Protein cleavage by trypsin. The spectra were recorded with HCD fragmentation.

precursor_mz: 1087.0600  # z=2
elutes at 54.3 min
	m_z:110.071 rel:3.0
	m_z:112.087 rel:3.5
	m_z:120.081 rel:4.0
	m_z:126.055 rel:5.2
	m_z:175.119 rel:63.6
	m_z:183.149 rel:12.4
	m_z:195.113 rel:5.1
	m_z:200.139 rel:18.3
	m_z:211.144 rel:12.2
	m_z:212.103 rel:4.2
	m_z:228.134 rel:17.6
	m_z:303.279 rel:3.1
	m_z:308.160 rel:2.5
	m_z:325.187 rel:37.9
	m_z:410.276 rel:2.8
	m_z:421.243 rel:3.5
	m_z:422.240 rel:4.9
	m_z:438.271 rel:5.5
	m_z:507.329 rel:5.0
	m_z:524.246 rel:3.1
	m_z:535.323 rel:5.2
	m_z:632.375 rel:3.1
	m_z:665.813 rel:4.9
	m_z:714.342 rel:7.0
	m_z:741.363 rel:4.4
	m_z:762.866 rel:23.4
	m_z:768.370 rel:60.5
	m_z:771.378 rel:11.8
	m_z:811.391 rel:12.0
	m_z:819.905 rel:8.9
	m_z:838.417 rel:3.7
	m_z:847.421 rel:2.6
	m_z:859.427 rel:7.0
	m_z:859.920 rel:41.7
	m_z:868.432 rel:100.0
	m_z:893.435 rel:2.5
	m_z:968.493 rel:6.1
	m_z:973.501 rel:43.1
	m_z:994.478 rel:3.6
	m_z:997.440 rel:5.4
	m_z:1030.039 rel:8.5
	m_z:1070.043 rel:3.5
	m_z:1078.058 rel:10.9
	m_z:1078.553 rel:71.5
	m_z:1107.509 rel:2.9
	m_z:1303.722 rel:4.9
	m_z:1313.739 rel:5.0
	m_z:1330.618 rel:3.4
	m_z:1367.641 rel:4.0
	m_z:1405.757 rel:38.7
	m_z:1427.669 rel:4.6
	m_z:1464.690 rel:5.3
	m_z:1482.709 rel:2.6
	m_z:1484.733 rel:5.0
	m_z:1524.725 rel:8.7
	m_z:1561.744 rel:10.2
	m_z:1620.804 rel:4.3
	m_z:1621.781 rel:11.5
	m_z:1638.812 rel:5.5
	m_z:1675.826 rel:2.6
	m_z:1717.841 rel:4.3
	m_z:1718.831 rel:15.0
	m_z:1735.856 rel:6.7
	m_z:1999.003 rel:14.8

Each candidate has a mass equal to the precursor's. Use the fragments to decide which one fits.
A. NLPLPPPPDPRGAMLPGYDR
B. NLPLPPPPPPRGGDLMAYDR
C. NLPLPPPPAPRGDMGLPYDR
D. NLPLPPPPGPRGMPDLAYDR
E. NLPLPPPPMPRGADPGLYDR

The answer is B.

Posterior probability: 99%
Peak assignments: 112.087 is imm R-NH3 | 175.119 is y1 | 183.149 is int LP-CO | 195.113 is int PP | 200.139 is a2 | 211.144 is int LP | 228.134 is b2 | 308.160 is b3-NH3 | 325.187 is b3 | 410.276 is a4 | 421.243 is b4-NH3 | 438.271 is b4 | 507.329 is a5 | 524.246 is y4 | 535.323 is b5 | 632.375 is b6 | 665.813 is y12-NH3++ | 714.342 is y13-NH3++ | 762.866 is y14-NH3++ | 768.370 is y6 | 771.378 is y14++ | 811.391 is y15-NH3++ | 819.905 is y15++ | 859.427 is y16-H2O++ | 859.920 is y16-NH3++ | 868.432 is y16++ | 973.501 is y18++ | 997.440 is y9 | 1030.039 is y19++ | 1078.058 is precursor-H2O++ | 1078.553 is precursor-NH3++ | 1330.618 is y12-NH3 | 1405.757 is b14 | 1427.669 is y13-NH3 | 1524.725 is y14-NH3 | 1620.804 is y15-H2O | 1621.781 is y15-NH3 | 1638.812 is y15 | 1717.841 is y16-H2O | 1718.831 is y16-NH3 | 1735.856 is y16 | 1999.003 is b19